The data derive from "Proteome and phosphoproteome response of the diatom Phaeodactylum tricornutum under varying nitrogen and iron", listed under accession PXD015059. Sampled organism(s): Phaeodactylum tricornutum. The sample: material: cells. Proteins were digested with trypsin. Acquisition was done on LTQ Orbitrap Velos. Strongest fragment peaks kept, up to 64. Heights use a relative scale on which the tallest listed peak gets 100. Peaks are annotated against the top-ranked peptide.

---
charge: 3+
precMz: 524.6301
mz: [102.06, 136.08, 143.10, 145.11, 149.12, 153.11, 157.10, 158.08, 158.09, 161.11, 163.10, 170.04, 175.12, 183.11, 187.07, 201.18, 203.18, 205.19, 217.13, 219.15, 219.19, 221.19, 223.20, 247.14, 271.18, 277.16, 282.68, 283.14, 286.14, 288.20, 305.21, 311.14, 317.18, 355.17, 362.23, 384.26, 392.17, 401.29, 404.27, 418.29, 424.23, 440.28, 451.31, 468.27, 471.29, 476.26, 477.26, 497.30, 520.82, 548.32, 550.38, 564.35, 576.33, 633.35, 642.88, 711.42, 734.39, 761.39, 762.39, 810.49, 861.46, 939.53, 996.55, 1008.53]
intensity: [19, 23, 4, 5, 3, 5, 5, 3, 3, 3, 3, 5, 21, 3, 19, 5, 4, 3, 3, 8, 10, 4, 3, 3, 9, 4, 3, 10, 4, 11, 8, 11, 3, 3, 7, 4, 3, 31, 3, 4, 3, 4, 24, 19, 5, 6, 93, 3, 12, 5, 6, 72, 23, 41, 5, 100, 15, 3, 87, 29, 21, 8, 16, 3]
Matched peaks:
| m/z | ion |
|---|---|
| 102.06 | immonium E |
| 136.08 | immonium Y |
| 157.10 | VG internal |
| 158.09 | y1-NH3+ |
| 175.12 | y1+ |
| 187.07 | GE internal |
| 219.15 | VF-CO internal |
| 247.14 | VF internal |
| 271.18 | y2-NH3+ |
| 277.16 | YI internal |
| 282.68 | y4++ |
| 283.14 | FY-CO internal |
| 286.14 | VGE internal |
| 288.20 | y2+ |
| 311.14 | FY internal |
| 362.23 | b1+ |
| 384.26 | y3-NH3+ |
| 401.29 | y3+ |
| 477.26 | b2+ |
| 564.35 | y4+ |
| 576.33 | b3+ |
| 633.35 | b4+ |
| 711.42 | y5+ |
| 734.39 | a5+ |
| 762.39 | b5+ |
| 810.49 | y6+ |
| 861.46 | b6+ |
| 939.53 | y7+ |
| 996.55 | y8+ |
| 1008.53 | b7+ |
Best match: (+304.21)-GDVGEVFYIIR
Probability: 0.99
Other candidates: none found
Mods: an iTRAQ 8-plex tag on the N-terminus; Elemental formula: C66[13C]7H114N17[15N]O20; Theoretical neutral mass: 1570.8662 Da; Error: +1.4 ppm; Intensity explained: 79%; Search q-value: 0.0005; From protein: cGMP-dependent protein kinase (PHATRDRAFT_3120, B7FQ87); Measured neutral mass: 1570.868 Da